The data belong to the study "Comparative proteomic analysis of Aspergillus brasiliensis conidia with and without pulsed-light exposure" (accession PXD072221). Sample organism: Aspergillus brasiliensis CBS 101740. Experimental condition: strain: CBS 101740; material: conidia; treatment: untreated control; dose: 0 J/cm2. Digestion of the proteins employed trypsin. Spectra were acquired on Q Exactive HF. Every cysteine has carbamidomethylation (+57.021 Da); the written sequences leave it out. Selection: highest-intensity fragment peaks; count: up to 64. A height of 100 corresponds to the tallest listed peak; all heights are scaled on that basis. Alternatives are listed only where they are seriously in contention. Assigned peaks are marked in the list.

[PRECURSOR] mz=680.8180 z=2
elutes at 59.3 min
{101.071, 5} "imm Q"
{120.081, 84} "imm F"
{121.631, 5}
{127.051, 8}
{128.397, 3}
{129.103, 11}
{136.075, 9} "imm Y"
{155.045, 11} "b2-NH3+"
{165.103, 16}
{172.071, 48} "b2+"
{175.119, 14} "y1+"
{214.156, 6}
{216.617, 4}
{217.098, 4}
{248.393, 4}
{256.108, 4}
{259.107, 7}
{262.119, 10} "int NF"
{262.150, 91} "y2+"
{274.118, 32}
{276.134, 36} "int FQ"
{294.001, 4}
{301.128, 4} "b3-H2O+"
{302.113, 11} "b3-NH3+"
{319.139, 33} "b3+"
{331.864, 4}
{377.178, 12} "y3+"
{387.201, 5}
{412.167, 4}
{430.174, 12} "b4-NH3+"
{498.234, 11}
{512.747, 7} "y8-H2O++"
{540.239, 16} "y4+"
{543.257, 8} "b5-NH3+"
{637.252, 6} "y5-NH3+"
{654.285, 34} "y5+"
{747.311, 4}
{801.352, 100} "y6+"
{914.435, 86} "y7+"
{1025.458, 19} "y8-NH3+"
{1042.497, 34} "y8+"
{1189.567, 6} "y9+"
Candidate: GNFQLFNYDSR (prob. 99%)
PTMs: none; Calculated mass: 1359.6208 Da; Matched intensity: 84%; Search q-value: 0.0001; Protein match: Cholesterol oxidase (ASPBRDRAFT_204420, A0A1L9URA2); Taxon: Aspergillus brasiliensis; Precursor neutral mass: 1359.621 Da; Order taken from the database: G1-N2